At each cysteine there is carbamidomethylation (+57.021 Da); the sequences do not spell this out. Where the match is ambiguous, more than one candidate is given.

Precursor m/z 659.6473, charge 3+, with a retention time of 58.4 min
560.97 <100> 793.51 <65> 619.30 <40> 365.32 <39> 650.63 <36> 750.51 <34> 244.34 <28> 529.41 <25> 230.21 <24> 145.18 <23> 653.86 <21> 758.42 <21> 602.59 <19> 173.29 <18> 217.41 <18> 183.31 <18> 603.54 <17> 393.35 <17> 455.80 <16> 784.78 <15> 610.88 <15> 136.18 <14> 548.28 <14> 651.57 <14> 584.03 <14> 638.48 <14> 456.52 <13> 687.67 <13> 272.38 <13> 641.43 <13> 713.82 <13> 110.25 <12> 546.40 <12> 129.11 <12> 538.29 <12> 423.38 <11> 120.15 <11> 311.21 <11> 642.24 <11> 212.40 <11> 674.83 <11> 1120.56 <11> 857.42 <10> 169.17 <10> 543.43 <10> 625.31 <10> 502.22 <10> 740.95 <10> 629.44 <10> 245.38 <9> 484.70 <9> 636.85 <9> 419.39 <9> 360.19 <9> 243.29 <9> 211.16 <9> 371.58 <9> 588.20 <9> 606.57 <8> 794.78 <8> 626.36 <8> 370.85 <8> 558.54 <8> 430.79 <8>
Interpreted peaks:
* 272.38 = y2 +PR
* 419.39 = y3 +F
* 548.28 = y4 +E
* 619.30 = y5 +A
* 750.51 = y6 +M
* 455.80 = y7^2 +C
* 1120.56 = y9 +PL
* 560.97 = y9^2
* 758.42 = b7
* 857.42 = b8 +V
* 311.21 = b3-H2O
* 230.21 = a2
* 653.86 = precursor-H2O^3
* 120.15 = imm. F
Hits:
  EKANEDAVPLCMAEFPR (99%)
Modifications: only the fixed ones | Formula: C84H133N23O28S2 | Intensity explained: 31% | Bonds covered: 8 of 16 | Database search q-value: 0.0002 | Protein match: Alpha-ketoglutarate-dependent dioxygenase FTO (Fto, Q8BGW1) | Position in protein: 161-177

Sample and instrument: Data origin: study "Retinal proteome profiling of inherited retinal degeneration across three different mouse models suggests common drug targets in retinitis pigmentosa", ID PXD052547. This one is from Mus musculus. The peptides come from proteins digested with trypsin. Instrument used: Orbitrap Fusion Lumos. Fragmentation used: HCD. MS2 resolution: low (0.5 m/z tolerance).